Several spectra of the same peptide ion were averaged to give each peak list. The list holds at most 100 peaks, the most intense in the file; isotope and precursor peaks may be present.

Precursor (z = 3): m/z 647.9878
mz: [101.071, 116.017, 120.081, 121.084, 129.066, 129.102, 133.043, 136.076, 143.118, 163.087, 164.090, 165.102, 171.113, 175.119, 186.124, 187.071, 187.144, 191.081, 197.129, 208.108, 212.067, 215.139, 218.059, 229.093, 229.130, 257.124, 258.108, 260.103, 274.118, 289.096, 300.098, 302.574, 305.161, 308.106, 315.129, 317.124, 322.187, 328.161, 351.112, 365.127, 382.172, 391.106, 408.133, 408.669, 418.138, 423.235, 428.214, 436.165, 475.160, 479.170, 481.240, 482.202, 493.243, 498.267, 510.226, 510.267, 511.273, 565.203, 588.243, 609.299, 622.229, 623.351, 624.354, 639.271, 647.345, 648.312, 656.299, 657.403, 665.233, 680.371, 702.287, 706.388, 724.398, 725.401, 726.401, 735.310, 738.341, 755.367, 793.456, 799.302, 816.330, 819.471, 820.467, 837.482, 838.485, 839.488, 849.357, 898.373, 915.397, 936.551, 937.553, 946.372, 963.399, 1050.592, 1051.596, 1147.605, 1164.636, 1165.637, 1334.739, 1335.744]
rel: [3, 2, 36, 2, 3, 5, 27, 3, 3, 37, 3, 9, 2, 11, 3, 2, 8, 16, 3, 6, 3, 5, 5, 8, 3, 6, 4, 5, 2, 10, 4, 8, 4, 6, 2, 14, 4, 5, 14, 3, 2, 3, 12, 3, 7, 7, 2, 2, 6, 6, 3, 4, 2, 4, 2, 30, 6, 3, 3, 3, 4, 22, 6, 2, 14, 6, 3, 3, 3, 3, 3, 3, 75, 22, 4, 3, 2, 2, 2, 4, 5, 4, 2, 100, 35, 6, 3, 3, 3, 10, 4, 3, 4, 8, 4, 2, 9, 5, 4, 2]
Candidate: (+43.01)-FC(+57.02)GAEGLNNVITLSTFR
How sure: very high
Mods: carbamylation on the N-terminus and carbamidomethylation on C2; Formula: C84H132N24O27S; Calculated mass: 1940.9414 Da; Explained intensity: 76%; Bonds covered: 16 of 16; Protein's organism: Escherichia coli
Peaks accounted for: 101.071 internal GA-CO, 120.081 immonium F, 121.084 immonium F 13C, 129.066 internal GA, 133.043 immonium C(cam), 143.118 internal GL-CO, 163.087 a1, 164.090 a1 13C, 171.113 internal GL, 175.119 y1, 187.071 internal EG, 187.144 internal IT-CO, 191.081 b1, 197.129 internal IT-H2O, 215.139 internal IT, 218.059 internal C(+57.02)G, 229.093 internal NN, 258.108 internal GAE, 289.096 internal C(+57.02)GA, 305.161 y2-NH3, 315.129 internal GAEG, 322.187 y2, 328.161 internal NNV, 351.112 b2, 408.133 b3, 418.138 internal C(+57.02)GAE, 423.235 y3, 479.170 b4, 493.243 y4-NH3, 510.267 y4, 511.273 y4 13C, 623.351 y5, 624.354 y5 13C, 665.233 b6, 706.388 y6-H2O, 724.398 y6, 725.401 y6 13C, 726.401 y6 13C2, 819.471 y7-H2O, 820.467 y7-H2O 13C, 837.482 y7, 838.485 y7 13C, 839.488 y7 13C2, 936.551 y8, 937.553 y8 13C, 1050.592 y9, 1051.596 y9 13C, 1147.605 y10-NH3, 1164.636 y10, 1165.637 y10 13C, 1334.739 y12, 1335.744 y12 13C

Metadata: Derived from Escherichia coli. Ions fragmented via HCD.